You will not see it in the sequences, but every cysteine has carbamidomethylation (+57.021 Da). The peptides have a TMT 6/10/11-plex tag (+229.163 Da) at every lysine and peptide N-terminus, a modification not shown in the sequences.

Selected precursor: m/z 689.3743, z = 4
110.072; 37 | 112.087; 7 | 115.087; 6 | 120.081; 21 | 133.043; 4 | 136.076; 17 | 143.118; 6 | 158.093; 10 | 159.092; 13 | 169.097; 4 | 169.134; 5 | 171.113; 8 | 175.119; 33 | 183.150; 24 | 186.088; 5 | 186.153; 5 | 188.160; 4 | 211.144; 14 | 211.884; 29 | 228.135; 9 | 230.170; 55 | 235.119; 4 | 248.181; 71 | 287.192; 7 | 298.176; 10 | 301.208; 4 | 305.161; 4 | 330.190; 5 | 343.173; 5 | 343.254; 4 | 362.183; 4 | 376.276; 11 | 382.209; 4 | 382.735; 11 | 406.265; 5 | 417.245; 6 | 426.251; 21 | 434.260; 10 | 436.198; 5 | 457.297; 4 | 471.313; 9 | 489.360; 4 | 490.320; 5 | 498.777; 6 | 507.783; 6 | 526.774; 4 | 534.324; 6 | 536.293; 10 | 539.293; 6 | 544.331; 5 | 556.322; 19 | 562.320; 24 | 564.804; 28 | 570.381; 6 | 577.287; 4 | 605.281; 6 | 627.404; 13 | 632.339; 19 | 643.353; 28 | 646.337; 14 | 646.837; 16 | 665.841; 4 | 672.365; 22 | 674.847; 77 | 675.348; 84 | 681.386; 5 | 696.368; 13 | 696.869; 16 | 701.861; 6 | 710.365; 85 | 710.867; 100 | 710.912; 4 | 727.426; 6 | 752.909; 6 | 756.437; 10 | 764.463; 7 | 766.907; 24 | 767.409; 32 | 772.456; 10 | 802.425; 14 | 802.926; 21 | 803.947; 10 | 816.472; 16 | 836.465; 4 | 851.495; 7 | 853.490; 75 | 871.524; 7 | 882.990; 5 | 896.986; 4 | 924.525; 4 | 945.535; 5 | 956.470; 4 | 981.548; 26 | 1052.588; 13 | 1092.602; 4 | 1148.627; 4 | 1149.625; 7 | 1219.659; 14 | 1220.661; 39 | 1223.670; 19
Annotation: y1 +R = 175.119, y5 = 556.322, y6 +S = 643.353, y7 +L = 756.437, y8 +P = 853.490, y9 +A = 924.525, y10 +G = 981.548, y11 +A = 1052.588, b1 +A = 301.208, b3 +AV = 471.313, b4 +V = 570.381, b5 +G = 627.404, b6 +H = 764.463, b6^2+ = 382.735, b7 +S = 851.495, b7^2+ = 426.251, b8^2+ +Y = 507.783, b9^2+ +G = 536.293, b10^2+ +G = 564.804, b11^2+ +Y = 646.337, b12^2+ +G = 674.847, b13^2+ +A = 710.365, b14^2+ +L = 766.907, b15^2+ +A = 802.425, b23^2+ = 1148.627, y1-NH3 = 158.093, y3-NH3 = 343.173, y5-NH3 = 539.293, y8-NH3 = 836.465, b7-H2O^2+ = 417.245, b8-H2O^2+ = 498.777, b12-H2O^2+ = 665.841, int AV-CO = 143.118, int AP = 169.097, int AV = 171.113, int PL-CO = 183.150, int NA = 186.088, int PL = 211.144, int VAG = 228.135, int PLS = 298.176, int PVNA = 382.209, Imm-H = 110.072, Imm-R-NH3 = 112.087, Imm-Y = 136.076, tag ion = 230.170, b11^2+ isotope = 646.837, b12^2+ isotope = 675.348, b13^2+ isotope = 710.867, b14^2+ isotope = 767.409, b15^2+ isotope = 802.926
Best hit: AAVVGHSYGGYGALAVAGAPLSPVNAR (confident)
Molecular formula: C121[13C]4H197N34[15N]O35; Precursor mass error: -4.9 ppm; Bond coverage: 23 of 26; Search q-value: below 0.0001; Organism: Synechococcus elongatus; Precursor neutral mass: 2753.468 Da; Order taken from the database: A2-V3, V24-A26
Probably mixed in: GFQPLVQGFR (2+), giving b2 = 434.260, b3 = 562.320, b5 = 772.456, y7 = 816.472, b6 = 871.524

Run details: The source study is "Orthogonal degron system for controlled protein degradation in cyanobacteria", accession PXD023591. The biological material was derived from Synechococcus elongatus PCC 7942 = FACHB-805. Cleavage enzyme: trypsin.